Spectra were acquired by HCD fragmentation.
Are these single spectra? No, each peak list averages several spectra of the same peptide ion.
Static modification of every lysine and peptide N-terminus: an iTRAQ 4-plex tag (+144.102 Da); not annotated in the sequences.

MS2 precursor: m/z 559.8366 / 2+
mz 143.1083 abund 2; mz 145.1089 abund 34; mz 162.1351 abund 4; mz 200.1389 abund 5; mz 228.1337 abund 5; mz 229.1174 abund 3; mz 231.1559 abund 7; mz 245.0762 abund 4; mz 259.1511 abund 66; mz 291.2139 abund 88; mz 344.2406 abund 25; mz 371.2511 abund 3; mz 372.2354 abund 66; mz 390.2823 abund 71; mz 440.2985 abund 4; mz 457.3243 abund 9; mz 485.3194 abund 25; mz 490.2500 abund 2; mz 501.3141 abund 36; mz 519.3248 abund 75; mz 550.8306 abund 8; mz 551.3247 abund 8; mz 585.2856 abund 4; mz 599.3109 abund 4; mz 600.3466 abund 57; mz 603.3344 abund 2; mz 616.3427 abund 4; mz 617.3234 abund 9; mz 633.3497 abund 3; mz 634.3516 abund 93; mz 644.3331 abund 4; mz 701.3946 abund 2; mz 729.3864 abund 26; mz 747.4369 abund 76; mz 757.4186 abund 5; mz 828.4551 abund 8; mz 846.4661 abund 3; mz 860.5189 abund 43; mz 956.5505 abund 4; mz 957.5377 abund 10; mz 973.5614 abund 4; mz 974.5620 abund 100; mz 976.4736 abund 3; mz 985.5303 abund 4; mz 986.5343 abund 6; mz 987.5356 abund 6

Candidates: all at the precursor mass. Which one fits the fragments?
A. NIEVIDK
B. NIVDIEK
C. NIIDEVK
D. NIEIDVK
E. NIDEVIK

Candidate C. b and y ions matched: 8 for A, 6 for B, 12 for C, 8 for D and 6 for E.

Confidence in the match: almost certain, 99%
Assignments:
291.2139,y1
390.2823,y2
519.3248,y3
634.3516,y4
747.4369,y5
860.5189,y6
259.1511,b1
372.2354,b2
485.3194,b3
600.3466,b4
729.3864,b5
828.4551,b6
501.3141,y3-H2O
616.3427,y4-H2O
617.3234,y4-NH3
231.1559,a1
344.2406,a2
457.3243,a3
701.3946,a5
550.8306,precursor-H2O++
551.3247,precursor-NH3++
229.1174,int ID
245.0762,int DE
145.1089,tag ion